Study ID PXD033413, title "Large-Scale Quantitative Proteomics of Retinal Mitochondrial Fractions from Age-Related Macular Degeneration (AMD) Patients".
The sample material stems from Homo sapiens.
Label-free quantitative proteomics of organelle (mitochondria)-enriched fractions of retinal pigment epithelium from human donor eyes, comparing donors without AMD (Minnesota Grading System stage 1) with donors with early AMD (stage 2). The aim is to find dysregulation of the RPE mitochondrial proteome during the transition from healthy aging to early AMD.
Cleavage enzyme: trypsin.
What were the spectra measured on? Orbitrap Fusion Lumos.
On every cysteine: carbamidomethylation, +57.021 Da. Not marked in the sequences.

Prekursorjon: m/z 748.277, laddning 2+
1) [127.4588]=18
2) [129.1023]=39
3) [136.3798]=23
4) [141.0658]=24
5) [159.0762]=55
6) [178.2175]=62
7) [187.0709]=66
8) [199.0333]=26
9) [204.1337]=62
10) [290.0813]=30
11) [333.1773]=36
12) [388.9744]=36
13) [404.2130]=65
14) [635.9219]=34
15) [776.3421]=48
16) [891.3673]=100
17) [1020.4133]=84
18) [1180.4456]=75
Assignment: GEECEDENEAEGK (99%)
Molecular formula: C56H86N16O30S; Calculated monoisotopic mass: 1494.5416 Da; Bond coverage: 8 of 12; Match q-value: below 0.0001; Residues whose order the peaks leave open: G1-E2, E7-E9, G12-K13
Peaks accounted for: y2 (204.1337) | y3 (333.1773) | y4 (404.2130) | y7 (776.3421) | y8 (891.3673) | y9 (1020.4133) | y10 (1180.4456) | b2 (187.0709) | y1-H2O (129.1023) | a2 (159.0762) | int. EC (290.0813)